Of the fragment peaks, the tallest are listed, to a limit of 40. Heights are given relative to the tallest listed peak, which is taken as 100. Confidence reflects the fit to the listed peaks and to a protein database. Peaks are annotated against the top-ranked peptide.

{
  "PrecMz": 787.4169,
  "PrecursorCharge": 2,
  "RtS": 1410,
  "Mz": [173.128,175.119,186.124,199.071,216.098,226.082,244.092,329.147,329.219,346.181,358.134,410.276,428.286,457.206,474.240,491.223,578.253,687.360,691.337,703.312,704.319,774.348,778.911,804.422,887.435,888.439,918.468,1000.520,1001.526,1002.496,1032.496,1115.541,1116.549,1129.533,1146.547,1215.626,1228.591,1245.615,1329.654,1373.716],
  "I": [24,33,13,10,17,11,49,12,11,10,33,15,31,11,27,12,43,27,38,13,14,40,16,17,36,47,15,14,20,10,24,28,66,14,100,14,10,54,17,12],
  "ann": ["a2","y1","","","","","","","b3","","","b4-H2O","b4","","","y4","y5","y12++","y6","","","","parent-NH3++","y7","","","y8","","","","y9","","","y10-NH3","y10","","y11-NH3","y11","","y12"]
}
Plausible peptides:
#1 SLKVNNNLISSNDR: very high
Precursor mass error: -1.7 ppm
Backbone bonds with an ion: 10 of 13
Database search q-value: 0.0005
Likely also present: NENVDIIANDQGNR (2+, m/z 786.37): b2 244.092, y3 346.181, b3 358.134, b4 457.206, y4 474.240, y6 703.312, y7 774.348, y8 887.435, y9 1000.520, y10 1115.541

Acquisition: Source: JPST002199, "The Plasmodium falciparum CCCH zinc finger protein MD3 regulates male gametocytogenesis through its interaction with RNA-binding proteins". Proteins were digested with trypsin. Dissociation method: HCD.